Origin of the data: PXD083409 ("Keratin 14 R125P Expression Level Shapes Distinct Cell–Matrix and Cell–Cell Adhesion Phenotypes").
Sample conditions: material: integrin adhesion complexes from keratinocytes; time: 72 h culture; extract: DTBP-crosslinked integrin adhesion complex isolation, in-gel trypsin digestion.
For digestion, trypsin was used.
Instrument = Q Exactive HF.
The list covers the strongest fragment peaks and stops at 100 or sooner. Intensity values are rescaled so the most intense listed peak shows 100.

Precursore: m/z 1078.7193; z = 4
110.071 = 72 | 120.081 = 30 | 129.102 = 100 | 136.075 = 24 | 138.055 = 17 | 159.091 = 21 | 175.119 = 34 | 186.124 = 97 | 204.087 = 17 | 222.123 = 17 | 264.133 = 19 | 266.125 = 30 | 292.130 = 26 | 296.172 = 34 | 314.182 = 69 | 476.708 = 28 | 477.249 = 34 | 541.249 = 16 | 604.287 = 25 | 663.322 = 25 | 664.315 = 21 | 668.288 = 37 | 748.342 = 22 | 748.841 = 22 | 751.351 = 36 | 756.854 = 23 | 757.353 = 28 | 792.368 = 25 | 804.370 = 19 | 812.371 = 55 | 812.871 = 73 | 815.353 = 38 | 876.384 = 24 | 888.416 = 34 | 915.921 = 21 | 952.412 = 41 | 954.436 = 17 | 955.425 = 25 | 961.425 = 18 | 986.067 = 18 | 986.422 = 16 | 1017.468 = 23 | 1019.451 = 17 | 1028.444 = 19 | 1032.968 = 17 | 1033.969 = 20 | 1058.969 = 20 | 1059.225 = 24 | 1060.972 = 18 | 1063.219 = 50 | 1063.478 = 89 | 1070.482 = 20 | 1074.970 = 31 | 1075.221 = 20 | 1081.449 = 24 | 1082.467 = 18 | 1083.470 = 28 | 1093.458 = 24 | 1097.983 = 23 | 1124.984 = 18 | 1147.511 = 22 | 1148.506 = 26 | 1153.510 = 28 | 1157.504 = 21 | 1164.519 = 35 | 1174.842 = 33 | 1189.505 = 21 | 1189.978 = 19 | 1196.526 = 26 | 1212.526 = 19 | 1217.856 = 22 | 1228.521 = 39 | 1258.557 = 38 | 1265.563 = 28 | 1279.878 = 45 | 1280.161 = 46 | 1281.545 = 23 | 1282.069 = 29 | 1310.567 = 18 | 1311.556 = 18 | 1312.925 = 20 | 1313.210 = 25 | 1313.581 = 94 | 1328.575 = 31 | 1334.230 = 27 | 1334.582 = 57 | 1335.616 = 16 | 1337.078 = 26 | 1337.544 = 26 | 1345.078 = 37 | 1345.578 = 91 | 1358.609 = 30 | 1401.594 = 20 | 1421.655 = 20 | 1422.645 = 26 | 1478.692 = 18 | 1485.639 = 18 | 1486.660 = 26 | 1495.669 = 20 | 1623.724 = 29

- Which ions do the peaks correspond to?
  175.119 (y1+); 668.288 (y5+); 815.353 (y6+); 952.412 (y7+); 476.708 (y7++); 1081.449 (y8+); 1228.521 (y9+); 1485.639 (y12+); 1345.078 (y23++); 186.124 (b2+); 314.182 (b3+); 477.249 (b4+); 663.322 (b5+); 792.368 (b6+); 955.425 (b7+); 1083.470 (b8+); 1358.609 (b10+); 1495.669 (b11+); 748.342 (b11++); 1623.724 (b12+); 812.371 (b12++); 1032.968 (b16++); 876.384 (b21+++); 604.287 (y5-CH4SO+); 751.351 (y6-CH4SO+); 888.416 (y7-CH4SO+); 1164.519 (y9-CH4SO+); 1310.567 (y10-NH3+); 1421.655 (y12-CH4SO+); 296.172 (b3-H2O+); 1212.526 (b9-H2O+); 541.249 (internal QFQH); 110.071 (imm H); 120.081 (imm F); 136.075 (imm Y); 159.091 (imm W); 748.841 (b11++ isotope); 812.871 (b12++ isotope); 1345.578 (y23++ isotope)

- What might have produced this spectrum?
  GKQYWEYQFQHQPSQEEC[Carbamidomethyl]EGSSLSAVFEHFAM[Oxidation]M[Oxidation]QR
ID confidence: 0.99

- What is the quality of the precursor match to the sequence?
  Calculated m/z: 1078.7203; error: -0.9 ppm.

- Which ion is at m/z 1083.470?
  The peak at m/z 1083.470 comes from b8+, that is, the first 8 residues (GKQYWEYQ), charge 1+.

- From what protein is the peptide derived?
  Vitronectin (VTN, P04004), residues 276 to 310.